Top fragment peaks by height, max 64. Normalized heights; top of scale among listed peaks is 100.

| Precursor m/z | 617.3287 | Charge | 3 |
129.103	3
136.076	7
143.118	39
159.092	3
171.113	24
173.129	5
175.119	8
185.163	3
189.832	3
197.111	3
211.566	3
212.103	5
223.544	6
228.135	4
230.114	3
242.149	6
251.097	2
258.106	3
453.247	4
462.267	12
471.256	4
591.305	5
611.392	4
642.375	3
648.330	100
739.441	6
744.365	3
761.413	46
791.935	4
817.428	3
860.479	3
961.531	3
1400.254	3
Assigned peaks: 175.119 [y1] | 462.267 [y4] | 591.305 [y5] | 648.330 [y6] | 761.413 [y7] | 860.479 [y8] | 961.531 [y9] | 171.113 [b2] | 242.149 [b3] | 471.256 [b6] | 453.247 [b6-H2O] | 143.118 [a2] | 212.103 [ASA-H2O internal] | 230.114 [ASA internal]
Best candidate: AVASAAMSSLTVLGESSIR
Conf.: confident, 99%
Formula: C77H136N22O28S
Monoisotopic mass: 1848.9615 Da
Matched intensity: 79%
Bond coverage: 10 of 18
Observed mass: 1848.964 Da

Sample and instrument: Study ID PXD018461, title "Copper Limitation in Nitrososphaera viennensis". Organism(s): Nitrososphaera viennensis EN76. Sample conditions: strain: EN76; material: cells; treatment: copper limitation (TETA chelator); time: 13 days; extract: TRIzol protein extract. enzyme=trypsin. Run on Q Exactive Plus. Multiply charged fragments may be listed at their singly charged m/z, since the data were charge-deconvoluted.